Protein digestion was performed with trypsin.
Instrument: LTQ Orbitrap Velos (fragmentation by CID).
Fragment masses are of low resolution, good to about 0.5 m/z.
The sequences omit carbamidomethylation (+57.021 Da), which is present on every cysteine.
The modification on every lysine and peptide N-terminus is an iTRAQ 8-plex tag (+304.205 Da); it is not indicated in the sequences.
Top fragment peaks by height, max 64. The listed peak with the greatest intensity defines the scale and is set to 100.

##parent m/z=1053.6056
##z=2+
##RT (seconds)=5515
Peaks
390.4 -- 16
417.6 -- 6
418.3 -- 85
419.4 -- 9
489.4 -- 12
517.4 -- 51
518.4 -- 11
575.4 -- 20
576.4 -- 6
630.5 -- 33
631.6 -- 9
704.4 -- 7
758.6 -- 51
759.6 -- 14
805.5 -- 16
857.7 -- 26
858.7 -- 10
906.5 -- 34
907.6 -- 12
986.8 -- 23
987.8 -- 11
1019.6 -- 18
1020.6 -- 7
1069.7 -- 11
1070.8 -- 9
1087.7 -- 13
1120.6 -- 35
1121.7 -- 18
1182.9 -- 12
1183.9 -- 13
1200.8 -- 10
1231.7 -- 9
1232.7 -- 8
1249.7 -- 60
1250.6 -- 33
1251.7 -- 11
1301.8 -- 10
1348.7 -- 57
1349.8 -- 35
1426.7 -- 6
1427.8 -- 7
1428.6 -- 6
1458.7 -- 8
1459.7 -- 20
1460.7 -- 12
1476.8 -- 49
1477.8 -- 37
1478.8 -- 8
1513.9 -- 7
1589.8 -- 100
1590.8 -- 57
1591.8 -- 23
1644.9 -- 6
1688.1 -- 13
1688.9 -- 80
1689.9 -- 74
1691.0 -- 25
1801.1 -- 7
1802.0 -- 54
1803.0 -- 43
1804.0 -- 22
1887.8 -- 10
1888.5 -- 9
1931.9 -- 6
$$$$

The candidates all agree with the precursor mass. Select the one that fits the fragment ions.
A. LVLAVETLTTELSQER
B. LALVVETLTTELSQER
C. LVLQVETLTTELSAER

Answer: C
Matched b and y ions: 8 for A, 5 for B and 23 for C.

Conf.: probable, 90%
Labelled peaks:
1589.8: y(14)
418.3: b(1)
1688.9: y(15)
1689.9: y(15) isotope
1249.7: y(11)
1348.7: y(12)
1590.8: y(14) isotope
758.6: b(4)
517.4: b(2)
1476.8: y(13)
1477.8: y(13) isotope
1120.6: y(10)
1349.8: y(12) isotope
906.5: y(8)
1250.6: y(11) isotope
630.5: b(3)
857.7: b(5)
986.8: b(6)
1459.7: y(13)-NH3
575.4: y(5)
1019.6: y(9)
1121.7: y(10) isotope
805.5: y(7)
390.4: a(1)
759.6: b(4) isotope
1087.7: b(7)
1182.9: b(8)-H2O
489.4: a(2)
1460.7: y(13)-NH3 isotope
907.6: y(8) isotope
518.4: b(2) isotope
987.8: b(6) isotope
1069.7: b(7)-H2O
1200.8: b(8)
858.7: b(5) isotope
1301.8: b(9)
1231.7: y(11)-H2O
631.6: b(3) isotope
419.4: b(1) isotope
1458.7: y(13)-H2O
704.4: y(6)
1020.6: y(9) isotope
1513.9: b(11)-H2O
1931.9: b(15)
1644.9: b(12)
576.4: y(5) isotope